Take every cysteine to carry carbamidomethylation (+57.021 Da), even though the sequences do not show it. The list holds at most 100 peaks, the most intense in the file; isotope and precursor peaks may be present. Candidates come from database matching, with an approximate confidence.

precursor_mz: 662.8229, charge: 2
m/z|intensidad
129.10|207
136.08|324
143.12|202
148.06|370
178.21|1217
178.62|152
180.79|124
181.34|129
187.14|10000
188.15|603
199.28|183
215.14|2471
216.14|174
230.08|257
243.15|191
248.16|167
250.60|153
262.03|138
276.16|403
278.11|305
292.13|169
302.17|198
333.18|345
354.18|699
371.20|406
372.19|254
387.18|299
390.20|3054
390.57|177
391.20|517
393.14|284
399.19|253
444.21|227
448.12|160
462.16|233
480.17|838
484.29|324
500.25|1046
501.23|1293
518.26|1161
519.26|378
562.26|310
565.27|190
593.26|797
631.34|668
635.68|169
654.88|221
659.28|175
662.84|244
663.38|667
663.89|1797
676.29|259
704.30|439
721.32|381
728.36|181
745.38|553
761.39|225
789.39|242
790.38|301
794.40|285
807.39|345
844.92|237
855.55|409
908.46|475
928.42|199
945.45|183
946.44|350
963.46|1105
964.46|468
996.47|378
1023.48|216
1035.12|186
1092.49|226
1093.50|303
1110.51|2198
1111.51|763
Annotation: y1 at 148.06 | y2 at 390.20 | y3 at 518.26 | y4 at 631.34 | y5 at 745.38 | y6 at 908.46 | y7 at 1023.48 | y8 at 1110.51 | b2 at 215.14 | b3 at 302.17 | b7 at 807.39 | y2-H2O at 372.19 | y3-H2O at 500.25 | y3-NH3 at 501.23 | y5-NH3 at 728.36 | y8-H2O at 1092.49 | y8-NH3 at 1093.50 | b4-H2O at 399.19 | b5-H2O at 562.26 | b6-H2O at 676.29 | b7-H2O at 789.39 | b7-NH3 at 790.38 | a2 at 187.14 | YN internal at 278.11 | QK[+114.0429] internal at 371.20 | YNI internal at 391.20 | DYN internal at 393.14 | SDYN internal at 480.17 | IQK[+114.0429] internal at 484.29 | YNIQ internal at 519.26 | imm Y at 136.08 | a2 M+1 at 188.15 | b2 M+1 at 216.14 | y8 M+1 at 1111.51
Peptide matches:
  TLSDYNIQK[+114.0429]E, probability 0.99
Molecular formula: C56H89N15O22; Monoisotopic mass: 1323.6307 Da; Intensity explained: 68%; Bond coverage: 8 of 9; Peptide ends: one end was not made by the enzyme

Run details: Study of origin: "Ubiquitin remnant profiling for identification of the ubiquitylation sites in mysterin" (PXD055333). The sample was obtained from Homo sapiens. Sample conditions: strain: HEK293T; material: cells; genotype: mysterin RING finger mutant (H4014N) overexpression; extract: K-ε-GG ubiquitin remnant peptide enrichment. Digestion protease: trypsin. Mass spectrometer: Orbitrap Fusion Lumos. Fragmentation method: HCD.